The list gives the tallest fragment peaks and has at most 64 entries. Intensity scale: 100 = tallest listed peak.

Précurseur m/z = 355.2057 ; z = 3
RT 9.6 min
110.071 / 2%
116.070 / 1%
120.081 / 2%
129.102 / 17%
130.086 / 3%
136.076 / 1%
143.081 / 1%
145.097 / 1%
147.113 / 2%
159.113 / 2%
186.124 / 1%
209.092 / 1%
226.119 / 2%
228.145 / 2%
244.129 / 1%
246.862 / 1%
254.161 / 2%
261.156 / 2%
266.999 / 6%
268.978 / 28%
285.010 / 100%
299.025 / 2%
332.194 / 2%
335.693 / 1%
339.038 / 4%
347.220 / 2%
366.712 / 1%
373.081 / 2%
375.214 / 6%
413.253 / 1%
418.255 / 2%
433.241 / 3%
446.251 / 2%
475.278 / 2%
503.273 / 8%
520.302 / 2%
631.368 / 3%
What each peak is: 147.113 is y1+ +K; 261.156 is y2+ +N; 332.194 is y3+ +A; 433.241 is y4+ +T; 228.145 is b2+ +RA; 375.214 is b3+ +F; 446.251 is b4+ +A; 503.273 is b5+ +G; 631.368 is b6+ +K; 366.712 is b7++ +T; 129.102 is y1-H2O+; 130.086 is y1-NH3+; 244.129 is y2-NH3+; 347.220 is a3+; 418.255 is a4+; 475.278 is a5+; 120.081 is imm F
Suggested sequence: RAFAGKTANK
Probability correct: 99%
Next best: n/a
PTMs: none | Chemical formula: C46H78N16O13 | Theoretical neutral mass: 1062.5934 Da | Intensity explained: 27% | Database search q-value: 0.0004 | Organism: Homo sapiens | Order not fixed by the main ion series: R1-A2

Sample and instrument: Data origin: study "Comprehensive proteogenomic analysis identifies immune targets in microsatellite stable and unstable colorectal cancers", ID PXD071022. Origin (species): Homo sapiens. Sample details: material: primary tumor tissue (colon); clinical group: colorectal adenocarcinoma; extract: HLA class I peptides (W6/32 immunoprecipitation). Data were acquired on peptides that had not been treated with a protease. Spectra were acquired on Orbitrap Ascend.